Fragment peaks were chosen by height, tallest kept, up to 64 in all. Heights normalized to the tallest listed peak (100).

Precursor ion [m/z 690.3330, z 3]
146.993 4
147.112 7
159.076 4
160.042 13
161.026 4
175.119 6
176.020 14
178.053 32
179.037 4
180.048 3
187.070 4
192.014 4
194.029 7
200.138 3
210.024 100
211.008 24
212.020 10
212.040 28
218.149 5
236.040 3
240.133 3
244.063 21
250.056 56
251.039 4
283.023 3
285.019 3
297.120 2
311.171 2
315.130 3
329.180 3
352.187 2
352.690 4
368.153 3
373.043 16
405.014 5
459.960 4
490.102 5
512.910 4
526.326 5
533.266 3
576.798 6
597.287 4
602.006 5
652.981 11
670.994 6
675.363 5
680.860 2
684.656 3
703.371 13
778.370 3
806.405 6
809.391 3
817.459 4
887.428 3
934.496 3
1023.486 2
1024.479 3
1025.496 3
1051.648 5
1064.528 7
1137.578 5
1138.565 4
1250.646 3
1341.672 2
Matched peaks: {"147.112": "y_1", "806.405": "y_7", "675.363": "y_6", "218.149": "y_2", "684.656": "precursor-NH3+++", "778.370": "y_13++", "329.180": "y_3-NH3", "934.496": "y_8", "315.130": "b_3", "368.153": "b_4-H2O", "200.138": "y_2-H2O", "297.120": "b_3-H2O"}
Peptide candidates: {"[+42.0106]-ANSAKAEEYEKMSLEQAK": 0.90}
Molecular formula: C87H141N23O33S | Theoretical neutral mass: 2067.9783 Da | Precursor mass error: -0.5 ppm | Explained intensity: 8% | Backbone bonds with an ion: 7 of 17 | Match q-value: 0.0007 | From protein: mRNA cap guanine-N(7) methyltransferase (RNMT, O43148) | Location: 2-19 | Species: Homo sapiens | Precursor neutral mass: 2067.977 Da | Order not fixed by the main ion series: A1-S3, A4-K5, A6-E10, S13-Q16

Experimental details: The study covers Homo sapiens and Mus musculus. Digestion protease: trypsin. Instrument: Q Exactive.